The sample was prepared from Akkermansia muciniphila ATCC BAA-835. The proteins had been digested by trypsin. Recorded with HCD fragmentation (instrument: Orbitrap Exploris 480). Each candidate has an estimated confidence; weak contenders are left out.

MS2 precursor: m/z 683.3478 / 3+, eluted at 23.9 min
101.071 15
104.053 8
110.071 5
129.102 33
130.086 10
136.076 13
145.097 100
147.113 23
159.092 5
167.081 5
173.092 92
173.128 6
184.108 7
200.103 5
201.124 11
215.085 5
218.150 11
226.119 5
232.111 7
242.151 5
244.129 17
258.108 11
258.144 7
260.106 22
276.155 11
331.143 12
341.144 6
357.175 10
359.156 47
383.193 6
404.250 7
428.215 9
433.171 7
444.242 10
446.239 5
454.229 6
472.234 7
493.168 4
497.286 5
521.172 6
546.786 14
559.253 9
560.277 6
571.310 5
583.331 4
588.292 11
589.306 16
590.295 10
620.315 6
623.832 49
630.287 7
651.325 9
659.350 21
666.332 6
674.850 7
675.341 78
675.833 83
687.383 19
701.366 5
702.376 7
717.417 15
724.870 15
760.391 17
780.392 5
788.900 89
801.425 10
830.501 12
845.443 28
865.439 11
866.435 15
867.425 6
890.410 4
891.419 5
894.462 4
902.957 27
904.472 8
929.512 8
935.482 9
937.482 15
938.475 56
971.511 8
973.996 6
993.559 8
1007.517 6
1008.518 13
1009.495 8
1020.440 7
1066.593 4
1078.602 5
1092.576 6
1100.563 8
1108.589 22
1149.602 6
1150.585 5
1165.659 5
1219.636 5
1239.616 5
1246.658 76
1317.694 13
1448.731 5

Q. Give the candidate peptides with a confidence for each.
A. {"TAADIGAMAPGYKNPWKEK": "99%"}

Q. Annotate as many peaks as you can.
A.
m/z 145.097: a2
m/z 173.092: b2
m/z 788.900: y14^2
m/z 1246.658: y10
m/z 938.475: y17^2
m/z 623.832: y10^2
m/z 359.156: b4
m/z 129.102: y1-H2O
m/z 845.443: y15^2
m/z 902.957: y16^2
m/z 147.113: y1
m/z 659.350: y11^2
m/z 687.383: y5
m/z 244.129: b3
m/z 760.391: y13^2
m/z 724.870: y12^2
m/z 136.076: imm. Y
m/z 1317.694: y11
m/z 331.143: internal GAMA
m/z 276.155: y2
m/z 258.108: internal AAD
m/z 130.086: y1-NH3
m/z 801.425: y6
m/z 357.175: internal ADIG
m/z 929.512: y7
m/z 104.053: imm. M
m/z 258.144: y2-H2O
m/z 404.250: y3
m/z 1149.602: y9
m/z 341.144: b4-H2O
m/z 973.996: y18^2
m/z 1092.576: y8
m/z 454.229: b5-H2O
m/z 446.239: internal PGYK
m/z 226.119: b3-H2O
m/z 242.151: internal IGA
m/z 159.092: imm. W
m/z 1448.731: y12
m/z 780.392: y14-NH3^2
Likely also present: QMDYLKEELAK, charge 2, m/z 684.35; its peaks: y2 218.150, b2 260.106, y6 717.417, y7 830.501, y8 993.559, y9 1108.589